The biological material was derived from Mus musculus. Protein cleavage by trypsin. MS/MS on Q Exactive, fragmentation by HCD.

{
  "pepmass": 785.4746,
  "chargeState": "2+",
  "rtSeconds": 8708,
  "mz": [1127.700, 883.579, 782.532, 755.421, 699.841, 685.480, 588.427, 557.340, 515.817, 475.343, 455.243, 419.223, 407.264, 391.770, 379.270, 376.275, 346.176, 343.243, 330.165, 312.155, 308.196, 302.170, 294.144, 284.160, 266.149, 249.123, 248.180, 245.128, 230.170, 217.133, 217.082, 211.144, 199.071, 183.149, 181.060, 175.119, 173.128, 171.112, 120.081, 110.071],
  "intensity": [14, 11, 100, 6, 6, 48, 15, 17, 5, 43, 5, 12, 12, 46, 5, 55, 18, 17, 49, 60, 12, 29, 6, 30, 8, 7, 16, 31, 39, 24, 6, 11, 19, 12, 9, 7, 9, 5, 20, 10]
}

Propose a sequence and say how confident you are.
(+42.01)-SSILPFTPPIVK(+229.16)
Confidence: very high

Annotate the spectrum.
| m/z | ion |
|---|---|
| 120.081 | F immonium |
| 183.149 | LP-CO internal |
| 199.071 | b(2)-H2O |
| 211.144 | LP internal |
| 217.082 | b(2) |
| 217.133 | PF-CO internal |
| 230.170 | tag ion |
| 245.128 | PF internal |
| 249.123 | FT internal |
| 302.170 | a(3) |
| 308.196 | PPI internal |
| 312.155 | b(3)-H2O |
| 330.165 | b(3) |
| 346.176 | PFT internal |
| 376.275 | y(1) |
| 407.264 | PPIV internal |
| 475.343 | y(2) |
| 588.427 | y(3) |
| 685.480 | y(4) |
| 782.532 | y(5) |
| 883.579 | y(6) |
| 1127.700 | y(8) |